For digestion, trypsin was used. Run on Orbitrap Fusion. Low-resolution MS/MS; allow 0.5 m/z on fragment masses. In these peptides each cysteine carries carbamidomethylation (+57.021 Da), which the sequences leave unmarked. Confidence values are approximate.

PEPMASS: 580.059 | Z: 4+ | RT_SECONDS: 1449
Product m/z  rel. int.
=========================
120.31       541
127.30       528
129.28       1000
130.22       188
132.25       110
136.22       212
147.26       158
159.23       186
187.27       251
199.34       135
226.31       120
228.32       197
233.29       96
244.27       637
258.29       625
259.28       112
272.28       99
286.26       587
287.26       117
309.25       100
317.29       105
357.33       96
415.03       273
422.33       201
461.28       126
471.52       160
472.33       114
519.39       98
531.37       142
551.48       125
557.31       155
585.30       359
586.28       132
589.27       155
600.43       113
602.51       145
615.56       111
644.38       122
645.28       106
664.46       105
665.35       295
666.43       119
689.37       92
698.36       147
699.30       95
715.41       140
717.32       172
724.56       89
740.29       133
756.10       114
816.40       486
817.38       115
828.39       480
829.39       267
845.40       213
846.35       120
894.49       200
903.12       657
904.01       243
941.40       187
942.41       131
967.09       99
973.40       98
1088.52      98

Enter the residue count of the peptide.
Peptide length = 19 residues.

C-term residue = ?
Lysine (K).

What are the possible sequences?
VWVKPSFEQQFLYGNHIPK
Confidence in the match: confident, 99%

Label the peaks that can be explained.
[(120.31, "immonium F"), (136.22, "immonium Y"), (147.26, "y1"), (159.23, "immonium W"), (244.27, "y2"), (258.29, "a2"), (286.26, "b2"), (357.33, "y3"), (471.52, "y8(2+)"), (551.48, "b9(2+)"), (602.51, "y15(3+)"), (615.56, "b10(2+)"), (665.35, "y6"), (666.43, "y6 isotope"), (724.56, "b18(3+)"), (740.29, "y18(3+)"), (828.39, "y7"), (829.39, "y7 isotope"), (903.12, "y15(2+)"), (941.40, "y8"), (942.41, "y8 isotope"), (967.09, "y16(2+)"), (973.40, "b8"), (1088.52, "y9")]

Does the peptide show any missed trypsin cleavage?
There are none.

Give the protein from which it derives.
60S ribosome subunit biogenesis protein NIP7 homolog (anon-WO0118547.410, Q9VC28, Drosophila melanogaster), residues 97 to 115.

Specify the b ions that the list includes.
b2, b8, b9, b10 and b18.

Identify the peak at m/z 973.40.
m/z 973.40 is assigned as b8, that is, the first 8 residues (VWVKPSFE), charge 1+.